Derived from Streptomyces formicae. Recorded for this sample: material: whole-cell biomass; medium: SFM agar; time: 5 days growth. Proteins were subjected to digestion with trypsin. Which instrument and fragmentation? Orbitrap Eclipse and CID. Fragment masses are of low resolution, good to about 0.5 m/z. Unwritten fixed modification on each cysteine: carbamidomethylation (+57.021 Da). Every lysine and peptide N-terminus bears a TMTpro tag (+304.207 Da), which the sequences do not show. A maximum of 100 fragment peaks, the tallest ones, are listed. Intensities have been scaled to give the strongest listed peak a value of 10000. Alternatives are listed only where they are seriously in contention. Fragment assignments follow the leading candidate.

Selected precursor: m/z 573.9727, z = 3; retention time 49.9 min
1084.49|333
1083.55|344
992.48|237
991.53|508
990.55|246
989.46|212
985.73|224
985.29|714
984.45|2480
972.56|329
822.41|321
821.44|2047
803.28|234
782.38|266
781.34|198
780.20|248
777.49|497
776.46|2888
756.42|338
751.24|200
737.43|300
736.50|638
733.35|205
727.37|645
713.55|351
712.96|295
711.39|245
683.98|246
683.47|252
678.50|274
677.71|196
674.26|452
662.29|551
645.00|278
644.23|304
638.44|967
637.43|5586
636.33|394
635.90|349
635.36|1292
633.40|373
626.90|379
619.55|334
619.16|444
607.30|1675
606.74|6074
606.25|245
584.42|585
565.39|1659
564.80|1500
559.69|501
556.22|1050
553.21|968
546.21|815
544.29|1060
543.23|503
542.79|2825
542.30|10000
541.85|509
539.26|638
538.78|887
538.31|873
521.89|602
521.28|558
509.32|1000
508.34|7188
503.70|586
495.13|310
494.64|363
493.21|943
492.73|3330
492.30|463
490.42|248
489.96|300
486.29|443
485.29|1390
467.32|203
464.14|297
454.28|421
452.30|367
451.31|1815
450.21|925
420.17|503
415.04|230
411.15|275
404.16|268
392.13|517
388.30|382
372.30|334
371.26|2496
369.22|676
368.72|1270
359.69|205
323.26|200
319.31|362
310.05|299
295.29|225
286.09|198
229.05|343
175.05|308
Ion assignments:
542.30  b8^2
508.34  y2
606.74  b9^2
637.43  y3
492.73  b7^2
984.45  b7
821.44  b6
451.31  y1
635.36  b10^2
368.72  y4^2
509.32  y2 13C
638.44  y3 13C
450.21  y5^2
985.29  b7 13C
736.50  y4
521.28  b2
452.30  y1 13C
1083.55  b8
822.41  b6 13C
737.43  y4 13C
Possible sequences: {"TDGDGAYVEGK": "98%"}
PTMs: only the fixed ones | Molecular formula: C62[13C]14H120N14[15N]4O26 | Monoisotopic mass: 1718.8972 Da | Error: -0.6 ppm | Bonds covered: 6 of 10 | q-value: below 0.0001 | Protein match: Membrane-associated zinc metalloprotease (KY5_5840, A0A291QH23) | Protein's organism: Streptomyces formicae